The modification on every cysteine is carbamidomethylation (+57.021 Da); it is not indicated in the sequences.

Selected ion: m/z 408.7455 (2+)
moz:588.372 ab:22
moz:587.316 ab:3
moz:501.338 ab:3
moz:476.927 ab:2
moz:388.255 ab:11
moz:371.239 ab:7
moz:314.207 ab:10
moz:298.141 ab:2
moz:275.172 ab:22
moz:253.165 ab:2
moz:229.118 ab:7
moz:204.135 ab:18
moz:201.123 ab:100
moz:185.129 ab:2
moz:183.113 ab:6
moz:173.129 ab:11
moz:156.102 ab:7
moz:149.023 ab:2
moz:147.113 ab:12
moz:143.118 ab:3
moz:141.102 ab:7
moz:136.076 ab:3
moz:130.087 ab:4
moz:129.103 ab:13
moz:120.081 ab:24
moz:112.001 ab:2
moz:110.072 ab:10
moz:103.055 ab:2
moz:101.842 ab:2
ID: DLSILAGK - 99%
Modified residues: none; Formula: C36H65N9O12; Mass error: +1.4 ppm; Intensity explained: 71%; Bond coverage: 6 of 7; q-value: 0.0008; Protein: Lipoprotein (TPE_1219, S6A8F0); Precursor neutral mass: 815.476 Da
Fragment ions: a(2) = 201.123; y(6) = 588.372; y(3) = 275.172; y(2) = 204.135; y(1)-H2O = 129.103; y(1) = 147.113; y(4) = 388.255; internal LSI = 314.207; b(2) = 229.118; y(1)-NH3 = 130.087; y(5) = 501.338; b(3)-H2O = 298.141; internal LA = 185.129

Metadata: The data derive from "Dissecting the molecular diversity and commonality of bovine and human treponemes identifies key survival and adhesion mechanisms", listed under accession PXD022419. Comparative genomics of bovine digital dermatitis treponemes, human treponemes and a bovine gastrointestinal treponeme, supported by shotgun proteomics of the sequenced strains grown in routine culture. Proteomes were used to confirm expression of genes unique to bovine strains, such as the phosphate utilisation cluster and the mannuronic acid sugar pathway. Proteins were proteolysed with trypsin. Recorded on Q Exactive.